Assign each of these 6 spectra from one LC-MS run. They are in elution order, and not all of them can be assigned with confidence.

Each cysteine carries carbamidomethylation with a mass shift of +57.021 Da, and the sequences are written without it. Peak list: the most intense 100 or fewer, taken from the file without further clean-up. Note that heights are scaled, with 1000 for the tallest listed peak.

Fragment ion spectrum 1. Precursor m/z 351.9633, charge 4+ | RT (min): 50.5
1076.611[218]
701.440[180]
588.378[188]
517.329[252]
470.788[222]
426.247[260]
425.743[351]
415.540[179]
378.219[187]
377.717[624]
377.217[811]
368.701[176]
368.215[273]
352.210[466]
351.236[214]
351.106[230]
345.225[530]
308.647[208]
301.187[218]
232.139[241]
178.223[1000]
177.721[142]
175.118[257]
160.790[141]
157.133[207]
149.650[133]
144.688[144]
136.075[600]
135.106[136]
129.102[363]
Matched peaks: 175.118 y1, 232.139 y2, 345.225 y3, 368.215 b8-H2O 2+, 368.701 b8-NH3 2+, 377.217 b8 2+, 377.717 b8 2+ 13C, 378.219 b8 2+ 13C2, 425.743 b9 2+, 426.247 b9 2+ 13C
Proposed peptide: KGGDGIKPPPIIGR
Confidence: 90%
Alternative assignments: n/a

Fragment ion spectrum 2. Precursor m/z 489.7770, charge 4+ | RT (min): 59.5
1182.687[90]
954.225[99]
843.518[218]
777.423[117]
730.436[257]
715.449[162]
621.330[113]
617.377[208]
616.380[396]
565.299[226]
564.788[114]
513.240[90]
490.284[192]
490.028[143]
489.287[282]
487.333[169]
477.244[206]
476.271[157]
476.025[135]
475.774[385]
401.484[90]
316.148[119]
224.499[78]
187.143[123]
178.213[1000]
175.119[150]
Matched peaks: 175.119 y1, 487.333 y4, 564.788 b9 2+, 616.380 y5, 617.377 y5 13C, 621.330 b10 2+, 715.449 y6
Proposed peptide: SK[GG]QEALKNDLVEALKR
Confidence: 55%
Alternative assignments: SKQEALK[GG]NDLVEALKR, 35%
Positional isomers that this scan does not fully resolve.

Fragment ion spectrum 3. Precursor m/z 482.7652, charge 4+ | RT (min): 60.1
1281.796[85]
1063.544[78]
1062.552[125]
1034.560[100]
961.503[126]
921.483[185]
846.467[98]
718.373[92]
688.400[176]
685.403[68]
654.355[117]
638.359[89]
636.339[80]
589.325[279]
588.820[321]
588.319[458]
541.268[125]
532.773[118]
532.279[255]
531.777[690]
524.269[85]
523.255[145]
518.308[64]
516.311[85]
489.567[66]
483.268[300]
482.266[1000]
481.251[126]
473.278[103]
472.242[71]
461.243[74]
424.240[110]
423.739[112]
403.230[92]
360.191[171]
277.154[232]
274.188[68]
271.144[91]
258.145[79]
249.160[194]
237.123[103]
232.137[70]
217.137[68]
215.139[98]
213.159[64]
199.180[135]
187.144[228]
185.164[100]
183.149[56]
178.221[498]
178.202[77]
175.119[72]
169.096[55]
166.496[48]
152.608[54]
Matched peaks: 185.164 internal-LV-CO, 187.144 internal-TL-CO, 213.159 internal-LV, 215.139 internal-TL, 249.160 a2, 258.145 y2-H2O, 277.154 b2, 423.739 y6 2+, 424.240 y6 2+ 13C, 472.242 y7-H2O 2+, 523.255 b4-H2O, 531.777 y8 2+, 532.279 y8 2+ 13C, 541.268 b4, 588.319 y9 2+, 588.820 y9 2+ 13C, 589.325 y9 2+ 13C2, 636.339 b5-H2O, 654.355 b5, 685.403 y11-H2O 2+, 718.373 y5, 846.467 y6, 961.503 y7, 1062.552 y8
Proposed peptide: YLYTLVITDKEK[GG]AEK
Confidence: 90%
Alternative assignments: YLYTLVITDK[GG]EKAEK, 5%
Positional isomers that this scan does not fully resolve.

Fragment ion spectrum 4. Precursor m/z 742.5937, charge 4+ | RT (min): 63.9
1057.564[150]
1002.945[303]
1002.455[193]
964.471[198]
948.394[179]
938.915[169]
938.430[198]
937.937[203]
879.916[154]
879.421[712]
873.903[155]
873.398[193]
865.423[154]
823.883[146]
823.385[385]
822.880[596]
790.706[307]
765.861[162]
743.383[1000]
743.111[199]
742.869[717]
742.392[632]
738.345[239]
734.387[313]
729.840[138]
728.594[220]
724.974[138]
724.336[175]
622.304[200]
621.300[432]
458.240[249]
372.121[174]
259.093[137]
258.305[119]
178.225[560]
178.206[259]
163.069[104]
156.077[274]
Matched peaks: 156.077 y1, 259.093 internal-EE, 458.240 y4, 621.300 y5, 622.304 y5 13C, 734.387 y6, 738.345 prec-NH3 4+, 822.880 b13 2+, 823.385 b13 2+ 13C, 823.883 b13 2+ 13C2, 873.398 b14 2+, 873.903 b14 2+ 13C, 937.937 b15 2+, 964.471 y8, 1002.455 b16 2+
Proposed peptide: K[GG]SLLSHEFQDETDTEEETLYSSKH
Confidence: 90%
Alternative assignments: n/a

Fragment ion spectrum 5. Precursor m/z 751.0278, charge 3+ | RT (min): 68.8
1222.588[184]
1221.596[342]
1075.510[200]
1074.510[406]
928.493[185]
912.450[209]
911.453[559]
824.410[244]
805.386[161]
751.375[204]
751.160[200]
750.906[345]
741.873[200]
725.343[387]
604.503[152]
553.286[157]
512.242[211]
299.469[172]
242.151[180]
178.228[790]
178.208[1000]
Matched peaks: 512.242 y4, 725.343 y6, 805.386 y12-NH3 2+, 824.410 y7, 911.453 y8, 912.450 y8 13C, 1074.510 y9, 1075.510 y9 13C, 1221.596 y10
Proposed peptide: LGPNDQYK[GG]FYSVNVDYSK
Confidence: 90%
Alternative assignments: n/a

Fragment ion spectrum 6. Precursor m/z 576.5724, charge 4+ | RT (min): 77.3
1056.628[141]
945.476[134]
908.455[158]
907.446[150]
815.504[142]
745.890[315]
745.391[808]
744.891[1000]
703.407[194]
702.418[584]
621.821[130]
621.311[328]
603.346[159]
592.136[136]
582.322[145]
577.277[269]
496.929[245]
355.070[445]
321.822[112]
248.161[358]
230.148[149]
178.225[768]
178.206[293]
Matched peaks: 230.148 y2-H2O, 248.161 y2, 496.929 y12 3+, 582.322 internal-IPK[GG]E, 603.346 b5, 702.418 b6, 744.891 y12 2+, 745.391 y12 2+ 13C, 745.890 y12 2+ 13C2, 815.504 b7, 907.446 y8, 908.455 y8 13C
Proposed peptide: IKVDFVIPK[GG]ELPFGDKDTK
Confidence: 85%
Alternative assignments: n/a

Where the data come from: Taxon: Homo sapiens. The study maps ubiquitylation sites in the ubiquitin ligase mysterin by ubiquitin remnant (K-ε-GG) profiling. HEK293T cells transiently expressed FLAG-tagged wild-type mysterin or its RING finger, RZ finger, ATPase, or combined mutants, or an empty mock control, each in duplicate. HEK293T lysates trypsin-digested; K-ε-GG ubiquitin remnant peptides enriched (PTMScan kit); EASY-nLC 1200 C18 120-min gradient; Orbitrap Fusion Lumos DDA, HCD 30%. The sample: strain: HEK293T; material: cells; genotype: mysterin wild type overexpression; extract: K-ε-GG ubiquitin remnant peptide enrichment. The digest was prepared with trypsin. Spectra from Orbitrap Fusion Lumos, fragmentation method HCD.